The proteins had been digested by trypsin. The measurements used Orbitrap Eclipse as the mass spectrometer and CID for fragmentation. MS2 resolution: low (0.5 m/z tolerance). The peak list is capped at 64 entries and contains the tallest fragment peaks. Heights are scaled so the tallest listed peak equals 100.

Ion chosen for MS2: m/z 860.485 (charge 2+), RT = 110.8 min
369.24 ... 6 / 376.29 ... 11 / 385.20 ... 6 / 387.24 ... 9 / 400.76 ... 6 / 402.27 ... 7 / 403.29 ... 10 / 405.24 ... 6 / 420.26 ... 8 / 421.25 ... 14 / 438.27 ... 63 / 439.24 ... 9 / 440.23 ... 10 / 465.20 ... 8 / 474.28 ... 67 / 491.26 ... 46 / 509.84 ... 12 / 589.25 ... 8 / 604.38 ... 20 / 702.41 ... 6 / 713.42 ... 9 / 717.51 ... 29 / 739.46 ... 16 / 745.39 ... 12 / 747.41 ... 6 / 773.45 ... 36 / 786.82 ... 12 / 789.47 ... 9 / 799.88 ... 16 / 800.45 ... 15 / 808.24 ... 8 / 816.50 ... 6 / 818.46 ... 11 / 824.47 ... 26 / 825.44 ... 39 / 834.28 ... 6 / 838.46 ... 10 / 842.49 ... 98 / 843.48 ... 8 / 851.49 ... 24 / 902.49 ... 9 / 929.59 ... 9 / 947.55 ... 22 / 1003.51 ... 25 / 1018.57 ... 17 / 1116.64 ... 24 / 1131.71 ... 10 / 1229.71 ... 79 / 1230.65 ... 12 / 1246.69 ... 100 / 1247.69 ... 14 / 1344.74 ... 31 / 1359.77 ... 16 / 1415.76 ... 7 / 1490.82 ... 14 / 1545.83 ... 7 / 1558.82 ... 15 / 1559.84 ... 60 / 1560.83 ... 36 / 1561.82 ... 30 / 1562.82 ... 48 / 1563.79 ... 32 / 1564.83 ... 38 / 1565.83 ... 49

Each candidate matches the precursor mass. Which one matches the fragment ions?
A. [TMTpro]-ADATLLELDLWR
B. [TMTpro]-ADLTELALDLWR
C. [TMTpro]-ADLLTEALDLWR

C, [TMTpro]-ADLLTEALDLWR. Number of matched b and y ions: 12 for A, 18 for B and 21 for C.

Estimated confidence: 0.99
Fragment annotation:
- 474.28: y3
- 589.25: y4
- 702.41: y5
- 773.45: y6
- 387.24: y6++
- 902.49: y7
- 1003.51: y8
- 1116.64: y9
- 1229.71: y10
- 1344.74: y11
- 376.29: b1
- 491.26: b2
- 604.38: b3
- 717.51: b4
- 818.46: b5
- 947.55: b6
- 1018.57: b7
- 1131.71: b8
- 1246.69: b9
- 1359.77: b10
- 1545.83: b11
- 800.45: b5-H2O
- 929.59: b6-H2O
- 851.49: p-H2O++
- 1230.65: y10 isotope
- 1247.69: b9 isotope